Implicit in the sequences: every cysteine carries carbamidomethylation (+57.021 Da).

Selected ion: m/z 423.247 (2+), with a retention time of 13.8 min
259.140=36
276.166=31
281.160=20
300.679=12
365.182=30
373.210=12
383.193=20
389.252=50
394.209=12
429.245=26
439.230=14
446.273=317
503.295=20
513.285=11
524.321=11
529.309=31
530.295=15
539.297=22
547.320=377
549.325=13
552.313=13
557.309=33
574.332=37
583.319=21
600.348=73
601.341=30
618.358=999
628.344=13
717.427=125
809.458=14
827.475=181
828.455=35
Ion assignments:
* 276.166 = y2+
* 389.252 = y3+
* 446.273 = y4+
* 547.320 = y5+
* 618.358 = y6+
* 717.427 = y7+
* 259.140 = y2-NH3+
* 429.245 = y4-NH3+
* 529.309 = y5-H2O+
* 530.295 = y5-NH3+
* 600.348 = y6-H2O+
* 300.679 = y6-H2O++
* 281.160 = b3-H2O+
* 383.193 = b4-NH3+
* 439.230 = b5-H2O+
* 552.313 = b6-H2O+
* 373.210 = internal-TGIT
Likeliest peptide: QVATGITR (high)
PTMs: none | Calculated monoisotopic mass: 844.4767 Da | Share of listed intensity explained: 82% | Bonds covered: 6 of 7 | Measured neutral mass: 844.479 Da | Order taken from the database: T7-R8

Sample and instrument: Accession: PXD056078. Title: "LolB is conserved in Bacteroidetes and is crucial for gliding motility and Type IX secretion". The sample analysed here came from Flavobacterium johnsoniae. Digested with trypsin. Measured on timsTOF Pro.